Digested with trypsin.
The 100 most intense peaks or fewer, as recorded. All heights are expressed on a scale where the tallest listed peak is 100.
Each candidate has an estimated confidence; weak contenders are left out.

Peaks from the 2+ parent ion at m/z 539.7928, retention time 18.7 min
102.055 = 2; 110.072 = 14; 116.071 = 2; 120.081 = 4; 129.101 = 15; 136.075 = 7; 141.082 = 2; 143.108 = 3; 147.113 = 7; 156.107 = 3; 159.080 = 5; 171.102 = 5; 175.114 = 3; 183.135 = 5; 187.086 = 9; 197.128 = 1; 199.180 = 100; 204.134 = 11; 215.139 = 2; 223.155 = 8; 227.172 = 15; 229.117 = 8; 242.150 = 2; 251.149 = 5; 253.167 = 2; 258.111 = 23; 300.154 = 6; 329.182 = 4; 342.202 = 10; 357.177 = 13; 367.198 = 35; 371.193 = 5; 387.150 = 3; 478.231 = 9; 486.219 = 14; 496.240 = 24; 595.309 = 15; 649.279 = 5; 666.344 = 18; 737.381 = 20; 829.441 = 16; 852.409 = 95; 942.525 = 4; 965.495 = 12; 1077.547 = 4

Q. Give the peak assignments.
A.
- 147.11: y1 +K
- 204.13: y2 +G
- 367.20: y3 +Y
- 496.24: y4 +E
- 595.31: y5 +V
- 666.34: y6 +A
- 737.38: y7 +A
- 852.41: y8 +D
- 965.50: y9 +I
- 227.17: b2 +LI
- 342.20: b3 +D
- 129.10: y1-H2O
- 478.23: y4-H2O
- 199.18: a2
- 229.12: internal-ID
- 242.15: internal-AAV
- 300.15: internal-IDA
- 357.18: internal-DAAV
- 371.19: internal-IDAA
- 102.06: Imm-E
- 136.08: Imm-Y

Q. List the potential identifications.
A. LIDAAVEYGK (0.99)

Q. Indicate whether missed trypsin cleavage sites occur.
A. No site was missed.

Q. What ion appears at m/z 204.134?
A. The peak at m/z 204.134 belongs to y2, i.e. the last 2 residues (GK), charge 1+.

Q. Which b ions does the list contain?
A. b2 and b3.